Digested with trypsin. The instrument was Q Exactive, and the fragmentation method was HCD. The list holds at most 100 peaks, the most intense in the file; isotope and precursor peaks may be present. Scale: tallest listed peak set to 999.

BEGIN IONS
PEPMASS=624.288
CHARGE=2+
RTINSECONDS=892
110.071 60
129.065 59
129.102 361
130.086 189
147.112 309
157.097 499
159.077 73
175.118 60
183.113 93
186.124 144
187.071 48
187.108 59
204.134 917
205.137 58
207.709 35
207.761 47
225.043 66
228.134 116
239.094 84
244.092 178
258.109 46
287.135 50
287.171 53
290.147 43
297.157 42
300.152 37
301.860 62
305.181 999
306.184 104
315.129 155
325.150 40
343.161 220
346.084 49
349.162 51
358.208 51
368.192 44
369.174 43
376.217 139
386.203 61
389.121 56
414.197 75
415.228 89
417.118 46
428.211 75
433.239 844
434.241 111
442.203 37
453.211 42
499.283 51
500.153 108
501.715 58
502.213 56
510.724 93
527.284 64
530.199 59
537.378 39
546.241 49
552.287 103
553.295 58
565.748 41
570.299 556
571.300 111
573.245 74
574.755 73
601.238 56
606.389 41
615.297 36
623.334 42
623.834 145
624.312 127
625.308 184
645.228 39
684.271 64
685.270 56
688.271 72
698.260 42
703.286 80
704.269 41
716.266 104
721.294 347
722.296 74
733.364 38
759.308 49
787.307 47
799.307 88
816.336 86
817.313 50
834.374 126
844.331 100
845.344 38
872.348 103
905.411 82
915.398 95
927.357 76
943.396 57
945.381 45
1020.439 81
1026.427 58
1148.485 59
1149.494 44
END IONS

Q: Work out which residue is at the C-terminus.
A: Lysine (K).

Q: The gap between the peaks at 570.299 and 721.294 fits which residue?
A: Spacing 150.995 -> cysteine (C) with trioxidation, residue mass 150.994.

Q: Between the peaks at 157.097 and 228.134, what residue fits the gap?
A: Gap 71.037: alanine (A), residue mass 71.037.

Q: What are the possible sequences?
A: VGADALC(triox)HGATGK, probable

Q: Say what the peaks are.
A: 305.181 y3; 204.134 y2; 433.239 y5; 570.299 y6; 157.097 b2; 129.102 a2; 721.294 y7; 147.112 y1; 343.161 b4; 130.086 y1-17; 244.092 int GAD; 315.129 int GADA; 186.124 y2-18; 376.217 y4; 834.374 y8; 228.134 b3; 434.241 y5 isotope; 571.300 y6 isotope; 306.184 y3 isotope; 552.287 y6-18; 872.348 b9; 915.398 a10; 510.724 y10^2; 415.228 y5-18; 905.411 y9; 1020.439 y10; 703.286 y7-18; 414.197 b5; 722.296 y7 isotope; 159.077 int TG; 574.755 y12^2; 527.284 b6; 386.203 a5; 110.071 H immonium; 187.108 y2-17; 129.065 int GA; 205.137 y2 isotope; 553.295 y6-18 isotope; 1026.427 b11-18; 501.715 y10-18^2; 943.396 b10; 502.213 y10-18^2 isotope; 287.171 y3-18; 358.208 y4-18; 499.283 a6; 287.135 int GATG; 546.241 y11^2; 187.071 int AD; 417.118 int C(triox)HGA; 258.109 int ADA; 453.211 y9^2; 704.269 y7-17; 565.748 y12-18^2; 325.150 b4-18; 300.152 int DAL

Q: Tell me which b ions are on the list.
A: b2, b3, b4, b5, b6, b9 and b10.